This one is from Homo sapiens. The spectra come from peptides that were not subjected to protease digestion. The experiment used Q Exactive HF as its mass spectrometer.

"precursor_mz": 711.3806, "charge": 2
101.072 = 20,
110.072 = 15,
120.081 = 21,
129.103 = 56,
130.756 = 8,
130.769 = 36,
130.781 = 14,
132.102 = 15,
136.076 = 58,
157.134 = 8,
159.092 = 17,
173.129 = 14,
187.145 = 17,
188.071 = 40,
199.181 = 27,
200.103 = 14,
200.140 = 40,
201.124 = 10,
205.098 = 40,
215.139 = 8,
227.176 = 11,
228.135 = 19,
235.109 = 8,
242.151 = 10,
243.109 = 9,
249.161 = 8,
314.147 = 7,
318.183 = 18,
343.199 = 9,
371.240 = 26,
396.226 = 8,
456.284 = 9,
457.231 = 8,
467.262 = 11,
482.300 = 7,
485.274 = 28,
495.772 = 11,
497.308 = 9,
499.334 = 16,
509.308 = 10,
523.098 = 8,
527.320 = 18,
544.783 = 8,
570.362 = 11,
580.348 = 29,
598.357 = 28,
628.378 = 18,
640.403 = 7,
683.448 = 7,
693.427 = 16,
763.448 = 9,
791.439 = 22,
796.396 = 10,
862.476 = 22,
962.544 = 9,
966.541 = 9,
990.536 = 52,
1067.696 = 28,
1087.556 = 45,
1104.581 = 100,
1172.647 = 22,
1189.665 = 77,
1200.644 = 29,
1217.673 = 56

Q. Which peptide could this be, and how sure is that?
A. RTIKEYAQNIW, 0.99

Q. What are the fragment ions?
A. 205.098 y1+; 318.183 y2+; 371.240 b3+; 499.334 b4+; 628.378 b5+; 791.439 b6+; 396.226 b6++; 862.476 b7+; 990.536 b8+; 495.772 b8++; 1104.581 b9+; 1217.673 b10+; 1087.556 b9-NH3+; 1200.644 b10-NH3+; 763.448 a6+; 962.544 a8+; 1189.665 a10+; 314.147 int(AQN); 101.072 imm. Q; 136.076 imm. Y; 159.092 imm. W

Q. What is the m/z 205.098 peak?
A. Ion: y1+. m/z: 205.098. Corresponds to the last residue (W), charge 1+.

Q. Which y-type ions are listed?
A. y1 and y2.